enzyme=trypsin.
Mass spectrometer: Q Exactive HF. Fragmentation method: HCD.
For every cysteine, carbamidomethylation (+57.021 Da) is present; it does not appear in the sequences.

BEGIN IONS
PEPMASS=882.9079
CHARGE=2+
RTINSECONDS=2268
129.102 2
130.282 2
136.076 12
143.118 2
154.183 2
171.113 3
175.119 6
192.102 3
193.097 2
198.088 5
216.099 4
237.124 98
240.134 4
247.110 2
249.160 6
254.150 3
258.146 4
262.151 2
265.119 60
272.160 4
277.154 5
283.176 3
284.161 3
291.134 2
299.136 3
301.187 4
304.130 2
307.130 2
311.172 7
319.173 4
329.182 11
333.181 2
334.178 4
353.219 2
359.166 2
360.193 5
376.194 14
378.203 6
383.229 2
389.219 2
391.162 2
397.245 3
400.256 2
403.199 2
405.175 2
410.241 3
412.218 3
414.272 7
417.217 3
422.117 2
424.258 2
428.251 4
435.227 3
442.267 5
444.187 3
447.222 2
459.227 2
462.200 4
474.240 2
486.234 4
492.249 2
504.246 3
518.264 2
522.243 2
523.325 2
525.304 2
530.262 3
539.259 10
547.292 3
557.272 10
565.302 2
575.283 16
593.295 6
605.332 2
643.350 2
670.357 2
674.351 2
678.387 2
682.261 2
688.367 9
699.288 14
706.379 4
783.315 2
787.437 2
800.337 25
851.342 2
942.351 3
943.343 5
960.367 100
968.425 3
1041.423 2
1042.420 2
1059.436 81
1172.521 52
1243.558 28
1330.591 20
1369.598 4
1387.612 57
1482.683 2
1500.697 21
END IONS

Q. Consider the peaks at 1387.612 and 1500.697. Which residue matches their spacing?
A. It works out to 113.085, which fits leucine or isoleucine (L/I) (residue mass 113.084).

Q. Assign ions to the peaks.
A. 175.119 = y1; 262.151 = y2; 319.173 = y3; 376.194 = y4; 539.259 = y5; 699.288 = y6; 800.337 = y7; 960.367 = y8; 1059.436 = y9; 1172.521 = y10; 1243.558 = y11; 1330.591 = y12; 1387.612 = y13; 1500.697 = y14; 265.119 = b2; 378.203 = b3; 435.227 = b4; 593.295 = b6; 706.379 = b7; 359.166 = y4-17; 682.261 = y6-17; 783.315 = y7-17; 942.351 = y8-18; 943.343 = y8-17; 1041.423 = y9-18; 1042.420 = y9-17; 1369.598 = y13-18; 1482.683 = y14-18; 247.110 = b2-18; 360.193 = b3-18; 417.217 = b4-18; 504.246 = b5-18; 575.283 = b6-18; 688.367 = b7-18; 787.437 = b8-18; 237.124 = a2; 565.302 = a6; 678.387 = a7; 143.118 = int LG-28; 171.113 = int LG; 198.088 = int GSA-18; 216.099 = int GSA; 240.134 = int LGS-18; 249.160 = int YL-28; 254.150 = int SAL-18; 258.146 = int LGS; 272.160 = int SAL; 277.154 = int YL; 329.182 = int LGSA; 334.178 = int YLG; 422.117 = int CTC; 474.240 = int LVCT; 136.076 = imm. Y

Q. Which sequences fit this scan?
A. TYLGSALVCTCYGGSR
Est. probability: 99%

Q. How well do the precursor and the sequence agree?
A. Error +2.4 ppm vs. calculated m/z 882.9058.

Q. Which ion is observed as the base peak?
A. m/z 960.367 represents y8, namely the last 8 residues (CTCYGGSR), charge 1+.